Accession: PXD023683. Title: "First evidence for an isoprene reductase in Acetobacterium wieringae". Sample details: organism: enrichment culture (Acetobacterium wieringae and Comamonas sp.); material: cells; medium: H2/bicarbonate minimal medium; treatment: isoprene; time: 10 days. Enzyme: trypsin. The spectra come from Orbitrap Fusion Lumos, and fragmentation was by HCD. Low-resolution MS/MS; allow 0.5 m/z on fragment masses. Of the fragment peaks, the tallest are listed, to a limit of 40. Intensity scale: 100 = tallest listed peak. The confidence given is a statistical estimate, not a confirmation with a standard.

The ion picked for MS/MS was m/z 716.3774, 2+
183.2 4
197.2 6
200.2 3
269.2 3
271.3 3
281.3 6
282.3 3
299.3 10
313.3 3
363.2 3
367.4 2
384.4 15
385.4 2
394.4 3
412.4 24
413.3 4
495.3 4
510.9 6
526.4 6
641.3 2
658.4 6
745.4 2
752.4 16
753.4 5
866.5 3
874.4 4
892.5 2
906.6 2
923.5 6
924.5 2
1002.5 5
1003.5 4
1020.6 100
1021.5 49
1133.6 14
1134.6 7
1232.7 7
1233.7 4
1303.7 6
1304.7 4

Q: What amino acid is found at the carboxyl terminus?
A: Lysine (K)

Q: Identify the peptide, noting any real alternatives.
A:
1. KAVIPGNPEYSEK (99%)

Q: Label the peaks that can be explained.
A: y3 at 363.2 | y4 at 526.4 | y6 at 752.4 | y7 at 866.5 | y8 at 923.5 | y9 at 1020.6 | y9++ at 510.9 | y10 at 1133.6 | y11 at 1232.7 | y12 at 1303.7 | b2 at 200.2 | b3 at 299.3 | b4 at 412.4 | b9 at 906.6 | y9-H2O at 1002.5 | b2-NH3 at 183.2 | b3-H2O at 281.3 | b4-H2O at 394.4 | a3 at 271.3 | a4 at 384.4 | b4 isotope at 413.3 | y6 isotope at 753.4 | y8 isotope at 924.5 | y9 isotope at 1021.5 | y10 isotope at 1134.6 | y11 isotope at 1233.7 | y12 isotope at 1304.7